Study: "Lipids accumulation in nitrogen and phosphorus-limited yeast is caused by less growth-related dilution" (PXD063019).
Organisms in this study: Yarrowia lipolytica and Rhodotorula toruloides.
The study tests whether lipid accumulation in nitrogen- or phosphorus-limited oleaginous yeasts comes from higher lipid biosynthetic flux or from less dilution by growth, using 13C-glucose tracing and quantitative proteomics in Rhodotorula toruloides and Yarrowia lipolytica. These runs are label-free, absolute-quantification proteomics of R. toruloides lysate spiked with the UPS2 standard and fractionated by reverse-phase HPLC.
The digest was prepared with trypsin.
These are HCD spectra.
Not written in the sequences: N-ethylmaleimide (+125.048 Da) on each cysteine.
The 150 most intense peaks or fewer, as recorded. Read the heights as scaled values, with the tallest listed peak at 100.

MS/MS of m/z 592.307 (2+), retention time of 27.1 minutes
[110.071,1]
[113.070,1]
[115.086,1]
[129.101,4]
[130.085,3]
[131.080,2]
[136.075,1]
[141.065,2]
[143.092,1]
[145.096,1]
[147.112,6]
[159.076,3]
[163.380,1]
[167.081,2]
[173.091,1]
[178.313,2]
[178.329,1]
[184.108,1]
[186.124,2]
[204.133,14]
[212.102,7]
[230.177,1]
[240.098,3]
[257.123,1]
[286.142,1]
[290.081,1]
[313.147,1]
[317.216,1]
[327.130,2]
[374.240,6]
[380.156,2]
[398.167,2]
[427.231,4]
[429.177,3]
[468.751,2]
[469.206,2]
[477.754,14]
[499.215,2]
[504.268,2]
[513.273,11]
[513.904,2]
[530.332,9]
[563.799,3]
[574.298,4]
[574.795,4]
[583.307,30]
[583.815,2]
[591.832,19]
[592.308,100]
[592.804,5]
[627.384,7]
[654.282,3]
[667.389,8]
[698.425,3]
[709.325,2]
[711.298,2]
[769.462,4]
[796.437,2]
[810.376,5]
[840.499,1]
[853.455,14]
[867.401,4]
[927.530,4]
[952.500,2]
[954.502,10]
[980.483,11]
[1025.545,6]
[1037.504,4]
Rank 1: GTATGEHGVGIGK
Confidence: 99%
PTMs: none; Cleavages seen: 11 of 12; Peptide ends: one end was not made by the enzyme; Residues whose order the peaks leave open: G8-V9
Labelled peaks:
ion	m/z
imm. H	110.071
y1-18	129.101
y1-17	130.085
a2	131.080
b2-18	141.065
internal TA-28	145.096
y1	147.112
b2	159.076
internal TA	173.091
y2-18	186.124
y2	204.133
b3-18	212.102
b4-18	313.147
y3	317.216
y4	374.240
y9(2+)	427.231
y10-18(2+)	468.751
y10(2+)	477.754
b6-18	499.215
y11-18(2+)	504.268
y11(2+)	513.273
y6	530.332
y12(2+)	563.799
prec-18(2+)	583.307
prec(2+)	592.308
prec(2+) M+1	592.804
b7	654.282
y7	667.389
y8	796.437
b9	810.376
y9	853.455
b10	867.401
y10	954.502
b11	980.483
y11	1025.545
b12	1037.504